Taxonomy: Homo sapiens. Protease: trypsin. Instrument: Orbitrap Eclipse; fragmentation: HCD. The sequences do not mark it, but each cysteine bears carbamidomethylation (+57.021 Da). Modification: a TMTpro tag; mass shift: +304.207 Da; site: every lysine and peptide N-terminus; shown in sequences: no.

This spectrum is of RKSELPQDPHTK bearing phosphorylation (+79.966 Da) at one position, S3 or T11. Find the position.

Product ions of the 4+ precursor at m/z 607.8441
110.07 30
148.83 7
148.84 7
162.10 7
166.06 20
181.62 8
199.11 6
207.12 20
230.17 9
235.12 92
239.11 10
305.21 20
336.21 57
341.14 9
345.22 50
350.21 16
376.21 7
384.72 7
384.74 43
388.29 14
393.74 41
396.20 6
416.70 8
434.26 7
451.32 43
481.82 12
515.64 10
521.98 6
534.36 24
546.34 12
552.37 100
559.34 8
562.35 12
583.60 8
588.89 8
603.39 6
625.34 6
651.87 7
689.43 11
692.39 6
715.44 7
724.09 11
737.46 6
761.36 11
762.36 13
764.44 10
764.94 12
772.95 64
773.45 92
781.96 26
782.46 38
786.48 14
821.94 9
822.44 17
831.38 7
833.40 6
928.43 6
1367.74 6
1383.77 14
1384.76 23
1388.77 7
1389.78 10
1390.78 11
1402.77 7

Placement on S3 fits y(3)++ at 345.22, y(4)++ at 393.74 and y(2) at 552.37; placement on T11 does not. Result: site S3, RKS(ph)ELPQDPHTK.

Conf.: 99%
What each peak is: 110.07 imm. H; 207.12 int(PH-CO); 235.12 int(PH); 239.11 int(HT); 305.21 intact tag; 336.21 y(3)-H2O++; 341.14 int(PQD); 345.22 y(3)++; 384.74 y(4)-H2O++; 393.74 y(4)++; 451.32 y(1); 481.82 b(3)-H3PO4++; 534.36 y(2)-H2O; 546.34 b(4)-H3PO4++; 552.37 y(2); 651.87 b(5)++; 689.43 y(3); 715.44 b(7)-H3PO4++; 772.95 b(8)-H3PO4++; 773.45 b(8)-H3PO4++ isotope; 786.48 y(4); 821.94 b(8)++; 822.44 b(8)++ isotope